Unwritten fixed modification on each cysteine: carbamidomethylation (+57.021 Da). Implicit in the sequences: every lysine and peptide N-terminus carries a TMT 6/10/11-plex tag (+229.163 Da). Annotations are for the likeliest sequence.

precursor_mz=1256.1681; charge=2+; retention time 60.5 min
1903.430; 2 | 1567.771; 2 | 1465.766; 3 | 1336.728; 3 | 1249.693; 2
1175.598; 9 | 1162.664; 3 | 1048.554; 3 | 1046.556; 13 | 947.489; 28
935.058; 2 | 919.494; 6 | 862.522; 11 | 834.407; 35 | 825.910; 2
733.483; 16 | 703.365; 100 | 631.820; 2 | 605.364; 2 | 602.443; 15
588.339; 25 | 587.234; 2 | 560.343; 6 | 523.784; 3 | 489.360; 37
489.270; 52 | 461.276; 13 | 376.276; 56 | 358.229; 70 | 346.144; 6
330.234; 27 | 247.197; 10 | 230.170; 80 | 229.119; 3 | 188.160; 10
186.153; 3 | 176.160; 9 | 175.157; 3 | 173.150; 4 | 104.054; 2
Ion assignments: y1 (376.276); y2 (489.360); y3 (602.443); y4 (733.483); y5 (862.522); y8 (1162.664); y9 (1249.693); y10 (1336.728); y11 (1465.766); b1 (358.229); b2 (489.270); b3 (588.339); b4 (703.365); b5 (834.407); b6 (947.489); b7 (1046.556); b8 (1175.598); a1 (330.234); a2 (461.276); a3 (560.343); a6 (919.494); int(VE) (229.119); int(MVD) (346.144); imm M (104.054); cleaved tag (230.170)
Sequences that fit:
- QMVDMLVESSSNVEMILK, 99%
Modified residues: only the fixed ones; Formula: C102[13C]8H189N23[15N]2O34S3; Calculated mass: 2510.3200 Da; Explained intensity: 92%; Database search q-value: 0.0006; From protein: Ryanodine receptor 1 (Ryr1, E9PZQ0); Position in protein: 4046-4063; Observed mass: 2510.322 Da

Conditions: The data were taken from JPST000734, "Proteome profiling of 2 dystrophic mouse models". Sample: Mus musculus. Conditions of this sample: strain: C57BL/6 background; material: tibialis anterior muscle; health: mixed: healthy and Duchenne muscular dystrophy models; multiplexed genotypes: wild type, mdx, mdx52 (3 mice each); fraction: IEF fraction 27. The peptides come from proteins digested with trypsin. Tandem mass spectra were obtained on Q Exactive by means of HCD fragmentation.